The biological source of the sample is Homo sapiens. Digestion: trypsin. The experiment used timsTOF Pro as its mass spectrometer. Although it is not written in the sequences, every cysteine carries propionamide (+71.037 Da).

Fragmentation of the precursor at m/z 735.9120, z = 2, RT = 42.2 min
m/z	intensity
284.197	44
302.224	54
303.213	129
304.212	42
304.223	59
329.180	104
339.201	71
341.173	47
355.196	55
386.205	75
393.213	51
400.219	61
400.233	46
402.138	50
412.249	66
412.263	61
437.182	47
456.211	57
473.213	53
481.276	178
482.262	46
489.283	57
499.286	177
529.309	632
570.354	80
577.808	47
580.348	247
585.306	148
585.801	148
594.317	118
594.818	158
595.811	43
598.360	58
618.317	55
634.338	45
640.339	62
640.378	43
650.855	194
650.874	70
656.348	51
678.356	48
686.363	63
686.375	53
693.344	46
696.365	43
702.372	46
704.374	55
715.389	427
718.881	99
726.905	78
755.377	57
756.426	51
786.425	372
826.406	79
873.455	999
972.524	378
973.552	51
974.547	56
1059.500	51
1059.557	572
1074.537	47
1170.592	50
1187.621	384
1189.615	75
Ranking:
* VAIQSVSAWPEKR - 0.99
Mods: none | Molecular formula: C66H107N19O19 | Calculated mass: 1469.7991 Da | Explained intensity: 75% | Bond coverage: 10 of 12 | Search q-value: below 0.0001 | Precursor neutral mass: 1469.809 Da | Termini: one end was not made by the enzyme | Order not shown by the fragments: P10-E11, K12-R13
Interpreted peaks:
- b3, 284.197
- y2, 303.213
- internal-IQS, 329.180
- internal-PEK, 355.196
- internal-AIQS, 400.219
- b4, 412.249
- b5-H2O, 481.276
- b5-NH3, 482.262
- b5, 499.286
- y4, 529.309
- b6-H2O, 580.348
- y10-H2O 2+, 585.306
- y10-NH3 2+, 585.801
- y10 2+, 594.317
- y10 2+ M+1, 594.818
- b6, 598.360
- b12-NH3 2+, 640.339
- y11 2+, 650.855
- y12 2+, 686.375
- y5, 715.389
- p-H2O 2+, 726.905
- b8, 756.426
- y6, 786.425
- y7, 873.455
- y8, 972.524
- y9, 1059.557
- y10-NH3, 1170.592
- y10, 1187.621